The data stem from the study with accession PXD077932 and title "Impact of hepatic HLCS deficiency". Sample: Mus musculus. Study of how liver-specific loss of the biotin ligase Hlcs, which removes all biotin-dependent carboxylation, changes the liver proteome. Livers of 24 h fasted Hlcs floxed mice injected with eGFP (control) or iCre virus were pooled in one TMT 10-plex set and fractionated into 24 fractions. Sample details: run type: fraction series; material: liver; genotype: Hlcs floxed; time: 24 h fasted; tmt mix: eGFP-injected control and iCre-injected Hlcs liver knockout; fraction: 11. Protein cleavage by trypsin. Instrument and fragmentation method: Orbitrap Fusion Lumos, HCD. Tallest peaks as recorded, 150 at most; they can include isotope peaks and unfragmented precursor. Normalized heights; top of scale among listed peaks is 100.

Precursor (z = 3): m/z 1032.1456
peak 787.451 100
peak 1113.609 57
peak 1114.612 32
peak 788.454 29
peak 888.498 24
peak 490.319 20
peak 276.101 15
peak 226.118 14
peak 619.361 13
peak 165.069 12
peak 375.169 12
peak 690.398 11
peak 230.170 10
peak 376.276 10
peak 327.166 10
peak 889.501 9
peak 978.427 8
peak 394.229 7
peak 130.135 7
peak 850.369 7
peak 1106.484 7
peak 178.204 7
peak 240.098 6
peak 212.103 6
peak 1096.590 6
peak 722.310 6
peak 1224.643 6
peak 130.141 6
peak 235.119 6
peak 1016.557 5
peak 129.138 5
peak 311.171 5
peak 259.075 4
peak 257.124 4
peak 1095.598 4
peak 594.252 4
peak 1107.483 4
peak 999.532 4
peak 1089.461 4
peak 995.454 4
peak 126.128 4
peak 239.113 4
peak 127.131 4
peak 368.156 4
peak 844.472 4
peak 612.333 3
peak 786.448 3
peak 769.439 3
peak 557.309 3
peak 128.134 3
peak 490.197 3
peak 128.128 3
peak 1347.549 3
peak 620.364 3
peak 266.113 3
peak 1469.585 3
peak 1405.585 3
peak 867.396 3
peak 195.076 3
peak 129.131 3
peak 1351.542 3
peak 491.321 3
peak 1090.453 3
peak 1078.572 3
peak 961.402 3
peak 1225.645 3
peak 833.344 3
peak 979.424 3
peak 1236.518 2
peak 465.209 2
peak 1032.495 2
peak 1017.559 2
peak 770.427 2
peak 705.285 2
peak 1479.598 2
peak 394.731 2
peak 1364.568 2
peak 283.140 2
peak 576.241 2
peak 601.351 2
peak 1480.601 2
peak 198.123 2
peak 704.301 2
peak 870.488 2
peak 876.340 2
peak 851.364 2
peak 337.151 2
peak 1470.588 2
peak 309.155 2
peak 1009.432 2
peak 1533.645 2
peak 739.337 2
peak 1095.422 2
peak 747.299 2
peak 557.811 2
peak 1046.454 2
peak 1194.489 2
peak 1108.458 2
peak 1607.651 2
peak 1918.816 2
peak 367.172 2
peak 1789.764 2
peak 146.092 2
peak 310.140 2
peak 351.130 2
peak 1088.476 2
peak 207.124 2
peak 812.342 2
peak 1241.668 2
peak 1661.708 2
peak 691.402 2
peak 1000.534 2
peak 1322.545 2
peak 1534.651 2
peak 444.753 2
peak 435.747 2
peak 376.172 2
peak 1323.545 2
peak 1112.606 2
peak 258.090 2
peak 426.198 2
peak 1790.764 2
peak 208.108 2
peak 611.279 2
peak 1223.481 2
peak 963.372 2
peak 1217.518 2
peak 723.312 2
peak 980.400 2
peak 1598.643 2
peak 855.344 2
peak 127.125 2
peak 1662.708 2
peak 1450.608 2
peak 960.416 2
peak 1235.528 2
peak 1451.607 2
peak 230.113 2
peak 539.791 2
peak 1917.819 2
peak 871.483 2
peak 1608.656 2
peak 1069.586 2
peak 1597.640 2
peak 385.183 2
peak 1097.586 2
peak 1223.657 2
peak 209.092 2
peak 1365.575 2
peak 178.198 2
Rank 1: M[+15.9949]QVDQEEPHTEEQQQQPQTPAENK[+229.1629], probability 99%
Modifications: oxidation on M1 and a TMT 6/10/11-plex tag on K24
Molecular formula: C124[13C]4H201N36[15N]O50S
Theoretical neutral mass: 3093.4148 Da
Bond coverage: 16 of 23
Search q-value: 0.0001
Protein match: Heat shock 70 kDa protein 4 (Hspa4, Q61316)
Residues: 522-545
Species: Mus musculus
Order not shown by the fragments: M1-Q2, Q5-E6, P8-E12
Peak annotations: 126.128 -> tag reporter; 127.125 -> tag reporter; 127.131 -> tag reporter; 128.128 -> tag reporter; 128.134 -> tag reporter; 129.131 -> tag reporter; 129.138 -> tag reporter; 130.135 -> tag reporter; 130.141 -> tag reporter; 198.123 -> int QP-28; 207.124 -> int PH-28; 212.103 -> b2-64; 226.118 -> int QP; 230.113 -> int QT; 230.170 -> tag ion; 235.119 -> int PH; 239.113 -> int HT; 257.124 -> int QQ; 258.090 -> b2-18; 259.075 -> b2-17; 276.101 -> b2; 309.155 -> int PQT-18; 311.171 -> b3-64; 327.166 -> int PQT; 368.156 -> int HTE; 375.169 -> b3; 376.172 -> b3+i; 376.276 -> y1; 385.183 -> int QQQ; 394.229 -> y5^2; 394.731 -> y5^2+i; 426.198 -> b4-64; 435.747 -> y6-18^2; 444.753 -> y6^2; 465.209 -> int EPHT; 490.197 -> b4; 490.319 -> y2; 491.321 -> y2+i; 557.309 -> y8^2; 557.811 -> y8^2+i; 594.252 -> int PHTEE; 601.351 -> y3-18; 612.333 -> y9-18^2; 619.361 -> y3; 620.364 -> y3+i; 690.398 -> y4; 691.402 -> y4+i; 722.310 -> int PHTEEQ; 723.312 -> int PHTEEQ+i; 747.299 -> b6; 769.439 -> y5-18; 770.427 -> y5-17; 787.451 -> y5; 788.454 -> y5+i; 812.342 -> b7-64; 870.488 -> y6-18; 876.340 -> b7; 888.498 -> y6; 889.501 -> y6+i; 999.532 -> y7-17; 1000.534 -> y7-17+i; 1016.557 -> y7; 1017.559 -> y7+i; 1046.454 -> b9-64; 1095.598 -> y8-18; 1096.590 -> y8-17; 1097.586 -> y8-17+i; 1113.609 -> y8; 1114.612 -> y8+i; 1223.657 -> y9-18; 1224.643 -> y9-17; 1225.645 -> y9-17+i; 1241.668 -> y9; 1405.585 -> b12-64; 1469.585 -> b12; 1470.588 -> b12+i; 1533.645 -> b13-64; 1534.651 -> b13-64+i; 1597.640 -> b13; 1598.643 -> b13+i; 1661.708 -> b14-64; 1662.708 -> b14-64+i; 1789.764 -> b15-64; 1790.764 -> b15-64+i; 1917.819 -> b16-64; 1918.816 -> b16-64+i